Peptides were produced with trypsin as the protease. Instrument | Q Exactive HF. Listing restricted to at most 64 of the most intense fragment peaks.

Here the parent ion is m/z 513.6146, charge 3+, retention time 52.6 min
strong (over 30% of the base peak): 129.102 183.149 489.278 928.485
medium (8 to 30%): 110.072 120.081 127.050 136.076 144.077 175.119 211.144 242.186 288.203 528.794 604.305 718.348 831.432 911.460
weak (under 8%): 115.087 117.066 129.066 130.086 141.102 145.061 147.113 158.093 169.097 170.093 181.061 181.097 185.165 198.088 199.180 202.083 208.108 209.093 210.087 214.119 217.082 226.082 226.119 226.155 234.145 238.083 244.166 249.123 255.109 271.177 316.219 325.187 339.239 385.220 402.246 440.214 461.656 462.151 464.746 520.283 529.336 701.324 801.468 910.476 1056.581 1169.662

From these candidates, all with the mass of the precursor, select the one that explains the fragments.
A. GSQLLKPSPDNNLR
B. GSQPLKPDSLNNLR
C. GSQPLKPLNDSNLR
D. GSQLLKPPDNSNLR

It's C: GSQPLKPLNDSNLR. Matched b and y ions by option: 4 for A, 11 for B, 13 for C and 6 for D.

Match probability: 99%
Peak identities: a2+ 117.066 | b2-H2O+ 127.050 | b2+ 145.061 | y1-NH3+ 158.093 | y1+ 175.119 | int PL-CO 183.149 | int SN 202.083 | int PL 211.144 | int QP 226.119 | int KP 226.155 | int LK 242.186 | b3-H2O+ 255.109 | y2-NH3+ 271.177 | y2+ 288.203 | int PLN 325.187 | int PLK 339.239 | y3-NH3+ 385.220 | y3+ 402.246 | int PLND 440.214 | y8++ 464.746 | y4+ 489.278 | y9-NH3++ 520.283 | y9++ 528.794 | y5+ 604.305 | y6-NH3+ 701.324 | y6+ 718.348 | y7+ 831.432 | y8-H2O+ 910.476 | y8-NH3+ 911.460 | y8+ 928.485 | y9+ 1056.581 | y10+ 1169.662